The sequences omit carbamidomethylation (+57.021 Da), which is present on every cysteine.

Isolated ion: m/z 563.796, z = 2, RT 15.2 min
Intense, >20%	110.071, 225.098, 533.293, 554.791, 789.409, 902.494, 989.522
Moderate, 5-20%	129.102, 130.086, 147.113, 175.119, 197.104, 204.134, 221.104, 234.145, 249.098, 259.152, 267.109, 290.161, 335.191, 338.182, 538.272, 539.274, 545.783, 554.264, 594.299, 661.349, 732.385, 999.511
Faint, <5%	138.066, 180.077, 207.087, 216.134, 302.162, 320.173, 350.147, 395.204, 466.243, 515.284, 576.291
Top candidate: HSLGAGAPTTSK [99%]
Formula: C47H79N15O17; Share of listed intensity explained: 81%; Bonds covered: 9 of 11
Fragment matches: 110.071 H immonium, 129.102 y1-H2O, 130.086 y1-NH3, 147.113 y1, 197.104 a2, 207.087 b2-H2O, 216.134 y2-H2O, 225.098 b2, 234.145 y2, 320.173 b3-H2O, 335.191 y3, 338.182 b3, 395.204 b4, 466.243 b5, 515.284 y5-H2O, 533.293 y5, 554.791 parent-H2O++, 576.291 b7-H2O, 594.299 b7, 661.349 y7, 732.385 y8, 789.409 y9, 902.494 y10, 989.522 y11

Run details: In terms of species, the sample is from Marchantia polymorpha. Sample details: run type: fraction series; material: thallus with rhizoids; pooled conditions: Tak-1, Tak-2, Mpfer-1, Mpmri-1; extract: strong cation exchange fractionation; fraction: SCX fraction 8. The sample was digested using trypsin. Recorded with HCD fragmentation (instrument: Q Exactive Plus).